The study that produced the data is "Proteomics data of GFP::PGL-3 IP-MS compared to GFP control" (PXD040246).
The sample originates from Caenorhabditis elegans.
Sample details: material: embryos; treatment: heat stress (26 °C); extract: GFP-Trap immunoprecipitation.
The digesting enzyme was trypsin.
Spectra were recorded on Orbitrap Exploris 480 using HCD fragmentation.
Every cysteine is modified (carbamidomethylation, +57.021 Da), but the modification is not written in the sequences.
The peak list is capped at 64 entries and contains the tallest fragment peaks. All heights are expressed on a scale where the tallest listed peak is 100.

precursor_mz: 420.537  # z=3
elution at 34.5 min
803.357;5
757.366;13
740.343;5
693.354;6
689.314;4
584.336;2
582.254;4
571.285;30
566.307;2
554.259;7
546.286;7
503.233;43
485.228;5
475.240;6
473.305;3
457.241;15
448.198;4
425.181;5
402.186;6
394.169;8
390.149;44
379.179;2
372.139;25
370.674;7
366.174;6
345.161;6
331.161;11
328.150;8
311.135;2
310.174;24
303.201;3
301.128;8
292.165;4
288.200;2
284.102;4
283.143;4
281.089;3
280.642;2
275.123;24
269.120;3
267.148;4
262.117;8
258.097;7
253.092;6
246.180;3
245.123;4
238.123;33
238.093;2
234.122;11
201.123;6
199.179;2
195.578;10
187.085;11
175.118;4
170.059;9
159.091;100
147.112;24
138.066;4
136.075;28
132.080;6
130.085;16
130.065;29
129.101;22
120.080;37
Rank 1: HHDIWNFYK [firm]
Modified residues: none; Calculated mass: 1258.5883 Da; Intensity explained: 75%; Protein match: Ribonucleoside-diphosphate reductase small chain (rnr-2, P42170); Protein positions: 79-87; Precursor neutral mass: 1258.589 Da
Labelled peaks:
803.357;5 <b6+>
757.366;13 <y5+>
740.343;5 <y5-NH3+>
693.354;6 <?>
689.314;4 <b5+>
584.336;2 <?>
582.254;4 <?>
571.285;30 <y4+>
566.307;2 <?>
554.259;7 <y4-NH3+>
546.286;7 <?>
503.233;43 <b4+>
485.228;5 <b4-H2O+>
475.240;6 <a4+>
473.305;3 <?>
457.241;15 <y3+>
448.198;4 <internal WNF>
425.181;5 <internal NFY>
402.186;6 <b6++>
394.169;8 <?>
390.149;44 <b3+>
379.179;2 <y5++>
372.139;25 <b3-H2O+>
370.674;7 <y5-NH3++>
366.174;6 <internal HDI>
345.161;6 <b5++>
331.161;11 <?>
328.150;8 <?>
311.135;2 <internal FY>
310.174;24 <y2+>
303.201;3 <?>
301.128;8 <internal WN>
292.165;4 <y2-H2O+>
288.200;2 <?>
284.102;4 <?>
283.143;4 <internal FY-CO>
281.089;3 <?>
280.642;2 <?>
275.123;24 <b2+>
269.120;3 <?>
267.148;4 <?>
262.117;8 <internal NF>
258.097;7 <?>
253.092;6 <internal HD>
246.180;3 <?>
245.123;4 <?>
238.123;33 <?>
238.093;2 <?>
234.122;11 <internal NF-CO>
201.123;6 <?>
199.179;2 <?>
195.578;10 <b3++>
187.085;11 <?>
175.118;4 <?>
170.059;9 <?>
159.091;100 <imm W>
147.112;24 <y1+>
138.066;4 <b2++>
136.075;28 <imm Y>
132.080;6 <?>
130.085;16 <y1-NH3+>
130.065;29 <?>
129.101;22 <y1-H2O+>
120.080;37 <imm F>